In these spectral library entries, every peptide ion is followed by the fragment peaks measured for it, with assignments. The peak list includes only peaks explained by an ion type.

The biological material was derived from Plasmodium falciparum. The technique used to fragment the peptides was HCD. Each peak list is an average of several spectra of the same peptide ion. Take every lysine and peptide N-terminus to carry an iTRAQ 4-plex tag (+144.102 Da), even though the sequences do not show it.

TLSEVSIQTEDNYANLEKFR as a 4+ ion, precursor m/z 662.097
136.076	199	Y immonium
145.108	167	cleaved tag
173.129	198	internal LS-CO
175.119	157	y1
201.124	110	internal LS
230.077	74	internal DN
242.150	74	internal IQ
246.157	97	b1
359.242	139	b2
428.263	130	b3-H2O
446.274	135	b3
475.781	84	y6^2
511.300	159	y7^2
547.322	86	a4
557.306	177	b4-H2O
575.317	844	b4
592.833	156	y8^2
594.385	137	y3
649.853	322	y9^2
674.386	593	b5
707.365	276	y10^2
723.430	139	y4
743.407	999	b6-H2O
761.418	530	b6
762.880	97	y11-H2O^2
763.369	95	y11-NH3^2
771.885	260	y11^2
813.401	90	y12-H2O^2
822.412	625	y12^2
836.516	88	y5
856.496	125	b7-H2O
877.434	205	y13-H2O^2
877.932	450	y13-NH3^2
886.442	211	y13^2
950.558	168	y6
1021.595	241	y7
1184.662	71	y8
Conf.: almost certain, 99%

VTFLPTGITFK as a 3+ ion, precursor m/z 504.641
143.118	123	internal GI-CO
145.109	307	cleaved tag
171.113	104	internal GI
181.098	182	internal PT-H2O
199.108	97	internal PT
215.139	93	internal IT
233.165	98	internal FL-CO
244.179	72	b1
261.160	90	internal FL
270.170	77	y3^2
291.216	928	y1
345.226	147	b2
438.284	810	y2
454.278	105	y7^2
464.300	229	a3
474.284	134	b3-H2O
492.295	961	b3
539.333	919	y3
577.384	202	a4
584.349	136	y9^2
605.380	999	b4
652.417	74	y4
709.438	186	y5
810.486	113	y6
842.492	71	b7-H2O
860.504	83	b7
Conf.: almost certain, 99%